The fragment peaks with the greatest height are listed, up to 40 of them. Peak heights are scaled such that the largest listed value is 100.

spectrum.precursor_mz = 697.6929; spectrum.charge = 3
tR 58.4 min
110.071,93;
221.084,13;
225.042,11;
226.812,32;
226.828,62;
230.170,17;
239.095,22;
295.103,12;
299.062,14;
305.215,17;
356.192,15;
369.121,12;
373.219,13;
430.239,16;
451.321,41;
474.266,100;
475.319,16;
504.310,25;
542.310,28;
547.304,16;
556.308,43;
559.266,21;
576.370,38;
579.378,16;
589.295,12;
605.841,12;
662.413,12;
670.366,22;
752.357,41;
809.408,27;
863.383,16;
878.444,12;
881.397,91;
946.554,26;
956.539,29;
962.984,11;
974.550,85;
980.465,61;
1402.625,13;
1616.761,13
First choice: [+304.2071]-GITIN[-17.0265]TSHVEYDTPTR (0.70) or anything else (0.30)
Neutral mass: 2090.057 Da
Annotation: 110.071 is imm H, 305.215 is tag ion, 356.192 is y3-NH3, 373.219 is y3, 474.266 is y4, 475.319 is b2, 547.304 is b8-H2O++, 556.308 is b8++, 559.266 is y9++, 576.370 is b3, 589.295 is y5, 605.841 is b9++, 670.366 is b10++, 752.357 is y6, 809.408 is b12++, 863.383 is y7-H2O, 881.397 is y7, 946.554 is a7, 956.539 is b7-H2O, 974.550 is b7, 980.465 is y8, 1402.625 is y12, 1616.761 is y14

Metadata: Digestion of the proteins employed trypsin. MS/MS acquired on Orbitrap Fusion Lumos.